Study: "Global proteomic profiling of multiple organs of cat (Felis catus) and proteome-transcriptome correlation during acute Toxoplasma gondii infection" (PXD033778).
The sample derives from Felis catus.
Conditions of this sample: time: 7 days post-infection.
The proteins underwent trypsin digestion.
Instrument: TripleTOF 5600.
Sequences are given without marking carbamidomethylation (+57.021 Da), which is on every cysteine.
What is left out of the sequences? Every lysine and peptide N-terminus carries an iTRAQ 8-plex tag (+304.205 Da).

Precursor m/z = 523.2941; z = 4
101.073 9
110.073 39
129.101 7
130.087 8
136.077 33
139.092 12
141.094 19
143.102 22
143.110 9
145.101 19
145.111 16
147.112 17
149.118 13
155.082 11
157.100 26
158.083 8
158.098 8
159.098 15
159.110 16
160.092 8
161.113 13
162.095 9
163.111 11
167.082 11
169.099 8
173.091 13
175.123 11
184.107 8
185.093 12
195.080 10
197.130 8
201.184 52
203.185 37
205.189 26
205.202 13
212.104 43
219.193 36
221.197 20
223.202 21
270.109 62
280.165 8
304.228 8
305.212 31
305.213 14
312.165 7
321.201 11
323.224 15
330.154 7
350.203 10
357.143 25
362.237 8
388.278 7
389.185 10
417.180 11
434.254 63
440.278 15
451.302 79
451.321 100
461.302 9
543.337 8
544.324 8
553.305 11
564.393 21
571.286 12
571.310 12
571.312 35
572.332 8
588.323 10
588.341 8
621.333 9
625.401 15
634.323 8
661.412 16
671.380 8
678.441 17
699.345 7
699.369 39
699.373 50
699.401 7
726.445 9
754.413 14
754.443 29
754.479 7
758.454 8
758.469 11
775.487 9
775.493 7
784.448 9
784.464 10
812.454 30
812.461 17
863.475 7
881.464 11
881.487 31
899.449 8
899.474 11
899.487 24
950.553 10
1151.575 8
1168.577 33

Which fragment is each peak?
451.321 y1 +K, 564.393 y2 +L, 678.441 y3 +N, 775.493 y4 +P, 434.254 b1 +E, 571.312 b2 +H, 699.373 b3 +Q, 812.454 b4 +I, 899.487 b5 +S, 1168.577 b8 +PGD, 661.412 y3-NH3, 758.469 y4-NH3, 553.305 b2-H2O, 881.487 b5-H2O, 1151.575 b8-NH3, 671.380 a3, 784.464 a4, 270.109 PGD internal, 110.073 H immonium, 305.212 cleaved tag

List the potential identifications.
EHQISPGDFPNLK
Confidence in the match: 0.90

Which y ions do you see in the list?
y1, y2, y3 and y4.

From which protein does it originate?
EH domain containing 3 (EHD3, A0ABI7WSP7), residues 345 to 357.

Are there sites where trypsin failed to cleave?
No missed cleavages.

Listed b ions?
b1, b2, b3, b4, b5 and b8.